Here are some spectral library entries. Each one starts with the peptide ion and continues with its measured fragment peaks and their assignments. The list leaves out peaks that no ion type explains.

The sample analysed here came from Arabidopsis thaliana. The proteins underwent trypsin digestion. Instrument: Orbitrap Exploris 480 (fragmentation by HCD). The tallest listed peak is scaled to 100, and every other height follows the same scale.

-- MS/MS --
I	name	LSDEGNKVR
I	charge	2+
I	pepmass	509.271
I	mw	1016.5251
158.092 (rel. 3) y1-NH3
173.128 (rel. 100) a2
175.119 (rel. 24) y1
183.112 (rel. 4) b2-H2O
201.123 (rel. 29) b2
274.185 (rel. 6) y2
298.140 (rel. 5) b3-H2O
316.149 (rel. 6) b3
342.692 (rel. 4) y6-H2O^2
351.696 (rel. 6) y6^2
409.209 (rel. 7) y7^2
443.722 (rel. 3) y8-H2O^2
452.726 (rel. 26) y8^2
573.345 (rel. 17) y5
702.392 (rel. 11) y6
817.413 (rel. 21) y7
886.442 (rel. 3) y8-H2O
887.417 (rel. 3) y8-NH3
904.449 (rel. 23) y8
Posterior probability: 0.99